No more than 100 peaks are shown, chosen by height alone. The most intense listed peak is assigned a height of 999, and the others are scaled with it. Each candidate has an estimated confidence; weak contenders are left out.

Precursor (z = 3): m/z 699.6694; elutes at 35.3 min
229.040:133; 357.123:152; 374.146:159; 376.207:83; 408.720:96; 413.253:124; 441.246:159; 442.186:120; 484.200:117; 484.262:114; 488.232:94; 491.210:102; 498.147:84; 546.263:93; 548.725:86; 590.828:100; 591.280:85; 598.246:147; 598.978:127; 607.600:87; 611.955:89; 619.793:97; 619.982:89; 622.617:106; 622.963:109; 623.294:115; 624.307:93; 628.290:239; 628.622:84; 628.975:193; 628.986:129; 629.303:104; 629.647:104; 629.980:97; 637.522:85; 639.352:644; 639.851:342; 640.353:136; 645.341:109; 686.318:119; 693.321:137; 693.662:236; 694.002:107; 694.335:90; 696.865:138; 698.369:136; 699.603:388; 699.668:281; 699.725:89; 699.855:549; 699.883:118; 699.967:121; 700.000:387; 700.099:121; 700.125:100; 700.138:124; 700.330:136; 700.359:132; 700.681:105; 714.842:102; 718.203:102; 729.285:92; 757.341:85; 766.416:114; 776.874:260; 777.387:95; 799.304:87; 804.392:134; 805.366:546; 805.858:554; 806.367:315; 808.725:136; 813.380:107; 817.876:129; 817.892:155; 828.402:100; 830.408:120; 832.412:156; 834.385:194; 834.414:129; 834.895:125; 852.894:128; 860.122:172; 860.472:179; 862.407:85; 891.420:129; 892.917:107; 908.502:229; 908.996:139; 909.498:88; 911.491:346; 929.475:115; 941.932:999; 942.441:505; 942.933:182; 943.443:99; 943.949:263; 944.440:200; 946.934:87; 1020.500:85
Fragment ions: 484.26 y9++, 590.83 y11++, 639.35 y12++, 696.87 y13++, 776.87 y14++, 891.42 y16++, 941.93 y17++, 834.39 b15++, 413.25 y4-NH3, 693.66 p-H2O+++, 699.67 p+++, 639.85 y12++ isotope, 640.35 y12++ 2nd isotope, 694.00 p-H2O+++ isotope, 694.34 p-H2O+++ 2nd isotope, 942.44 y17++ isotope
Top candidate: TLTNDC[+57.0215]DPGRPPEVDAALR
Confidence in the match: good
Mods: carbamidomethylation on C6; Elemental formula: C86H141N27O32S; Error: -4.4 ppm; Intensity explained: 26%; Bond coverage: 8 of 18; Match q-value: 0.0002; Specificity: one end was not made by the enzyme; Order not fixed by the main ion series: T1-L2, N4-D5, G9-R10, P11-D15, A16-R19

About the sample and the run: Sample source (organism): Homo sapiens. The digestion used trypsin. Instrument used: autoflex.